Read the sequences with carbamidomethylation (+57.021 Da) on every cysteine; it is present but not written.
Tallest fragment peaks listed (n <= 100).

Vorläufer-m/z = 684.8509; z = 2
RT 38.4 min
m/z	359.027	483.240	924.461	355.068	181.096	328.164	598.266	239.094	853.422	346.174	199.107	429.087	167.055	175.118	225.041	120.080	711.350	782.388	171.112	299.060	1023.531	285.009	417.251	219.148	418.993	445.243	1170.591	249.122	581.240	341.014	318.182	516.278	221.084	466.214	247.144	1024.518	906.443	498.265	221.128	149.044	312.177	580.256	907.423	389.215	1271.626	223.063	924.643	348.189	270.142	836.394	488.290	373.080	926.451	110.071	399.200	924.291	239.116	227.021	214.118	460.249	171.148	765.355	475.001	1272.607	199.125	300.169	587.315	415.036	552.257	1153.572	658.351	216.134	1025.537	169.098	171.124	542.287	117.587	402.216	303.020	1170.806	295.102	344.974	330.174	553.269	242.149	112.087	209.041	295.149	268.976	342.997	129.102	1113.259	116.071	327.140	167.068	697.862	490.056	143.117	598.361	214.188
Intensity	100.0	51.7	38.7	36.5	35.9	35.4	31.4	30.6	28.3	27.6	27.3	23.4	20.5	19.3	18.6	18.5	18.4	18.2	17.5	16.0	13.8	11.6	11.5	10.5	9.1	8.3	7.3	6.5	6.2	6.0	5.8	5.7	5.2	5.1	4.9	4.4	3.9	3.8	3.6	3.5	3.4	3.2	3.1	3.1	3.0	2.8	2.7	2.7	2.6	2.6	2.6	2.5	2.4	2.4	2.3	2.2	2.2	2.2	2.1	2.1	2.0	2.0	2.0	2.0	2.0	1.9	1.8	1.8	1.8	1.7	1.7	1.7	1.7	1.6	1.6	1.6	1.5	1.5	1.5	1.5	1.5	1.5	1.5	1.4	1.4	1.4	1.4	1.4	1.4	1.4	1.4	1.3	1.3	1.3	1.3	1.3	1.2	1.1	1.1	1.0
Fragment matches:
y1 +R: 175.118
y7: 853.422
y8 +A: 924.461
b3 +LAY: 348.189
b4 +P: 445.243
b5 +A: 516.278
y7-NH3: 836.394
y8-H2O: 906.443
y8-NH3: 907.423
b5-H2O: 498.265
a4: 417.251
Imm-R-NH3: 112.087
Imm-F: 120.080
Leading candidate: LAYPAVDFSVMR
ID confidence: probable
Modified residues: none
Monoisotopic mass: 1367.6908 Da
Share of listed intensity explained: 17%
Cleavages seen: 4 of 11
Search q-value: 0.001
Protein match: Uncharacterized protein (NITMOv2_2699, A0A0K2GDS6)
Protein positions: 54-65
Neutral mass: 1367.687 Da
Order not shown by the fragments: L1-Y3, V6-M11

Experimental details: Organism(s): Nitrospira moscoviensis. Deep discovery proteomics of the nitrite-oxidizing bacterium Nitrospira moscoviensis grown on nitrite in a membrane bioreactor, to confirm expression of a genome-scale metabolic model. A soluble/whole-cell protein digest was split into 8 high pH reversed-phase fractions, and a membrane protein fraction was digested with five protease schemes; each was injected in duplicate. Proteins were digested with trypsin. Instrument = Q Exactive.